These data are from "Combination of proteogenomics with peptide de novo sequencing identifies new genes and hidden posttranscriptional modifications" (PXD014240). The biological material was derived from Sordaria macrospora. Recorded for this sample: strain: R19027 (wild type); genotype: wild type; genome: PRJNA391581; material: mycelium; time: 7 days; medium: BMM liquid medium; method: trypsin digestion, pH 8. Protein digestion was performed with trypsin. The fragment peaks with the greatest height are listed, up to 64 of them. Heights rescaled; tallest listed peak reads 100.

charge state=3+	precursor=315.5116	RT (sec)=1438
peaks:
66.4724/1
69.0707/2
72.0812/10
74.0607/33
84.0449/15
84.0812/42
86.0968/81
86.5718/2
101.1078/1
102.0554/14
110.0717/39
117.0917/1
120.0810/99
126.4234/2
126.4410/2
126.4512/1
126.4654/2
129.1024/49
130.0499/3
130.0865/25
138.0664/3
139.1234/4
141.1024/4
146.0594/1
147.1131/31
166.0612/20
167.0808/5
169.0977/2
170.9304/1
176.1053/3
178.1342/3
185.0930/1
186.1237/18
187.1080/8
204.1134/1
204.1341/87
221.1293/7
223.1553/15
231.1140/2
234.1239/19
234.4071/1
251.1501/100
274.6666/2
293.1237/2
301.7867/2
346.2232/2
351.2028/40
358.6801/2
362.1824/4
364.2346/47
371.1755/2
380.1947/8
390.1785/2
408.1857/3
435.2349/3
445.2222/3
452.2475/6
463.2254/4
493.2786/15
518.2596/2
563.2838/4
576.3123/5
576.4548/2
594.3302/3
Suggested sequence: IHLETFGK
Reliability: 99%
Alternative assignments: none close
PTMs: none | Molecular formula: C44H69N11O12 | Error: +0.3 ppm | Matched intensity: 86% | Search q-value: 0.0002 | Source protein: Pre-mRNA-splicing factor RSE1 (SMACR_08834, A0A8S8Z9V9) | Measured neutral mass: 943.513 Da | Residues the ladder does not order: I1-H2
Identified fragments:
74.0607,y1²⁺
84.0449,imm. E-H2O
84.0812,imm. K-NH3
86.0968,imm. L/I
101.1078,imm. K
102.0554,imm. E
110.0717,imm. H
120.0810,imm. F
129.1024,y1-H2O
130.0865,y1-NH3
147.1131,y1
176.1053,y3²⁺
186.1237,y2-H2O
187.1080,y2-NH3
204.1341,y2
223.1553,a2
251.1501,b2
346.2232,b3-H2O
351.2028,y3
362.1824,HLE-H2O internal
364.2346,b3
380.1947,HLE internal
452.2475,y4
493.2786,b4
563.2838,y5-H2O
576.3123,b5-H2O
594.3302,b5